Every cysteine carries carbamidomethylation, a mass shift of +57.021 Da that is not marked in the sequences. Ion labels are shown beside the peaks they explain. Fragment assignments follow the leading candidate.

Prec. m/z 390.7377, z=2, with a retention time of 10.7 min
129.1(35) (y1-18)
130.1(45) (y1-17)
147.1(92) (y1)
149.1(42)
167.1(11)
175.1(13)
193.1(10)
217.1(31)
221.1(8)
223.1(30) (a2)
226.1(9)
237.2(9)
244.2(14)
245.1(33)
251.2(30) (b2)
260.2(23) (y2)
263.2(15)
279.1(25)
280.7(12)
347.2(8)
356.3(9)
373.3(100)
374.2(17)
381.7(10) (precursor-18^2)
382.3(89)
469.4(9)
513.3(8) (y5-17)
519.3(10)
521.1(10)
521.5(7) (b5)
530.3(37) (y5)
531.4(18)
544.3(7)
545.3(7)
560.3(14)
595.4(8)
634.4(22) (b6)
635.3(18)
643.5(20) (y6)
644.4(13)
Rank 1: HIQAALK
Conf.: 0.75
Lower-ranked matches: HLQAALK - 0.15
Precursor neutral mass: 779.461 Da

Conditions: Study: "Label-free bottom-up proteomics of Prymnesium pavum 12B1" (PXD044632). Sample organism: Prymnesium parvum. Sample conditions: strain: 12B1; material: lyophilized cell pellet; extract: tryptic peptides (urea/SDS lysate). Protein cleavage by trypsin. The spectra come from Orbitrap Fusion, and fragmentation was by CID. MS2 resolution: low (0.5 m/z tolerance).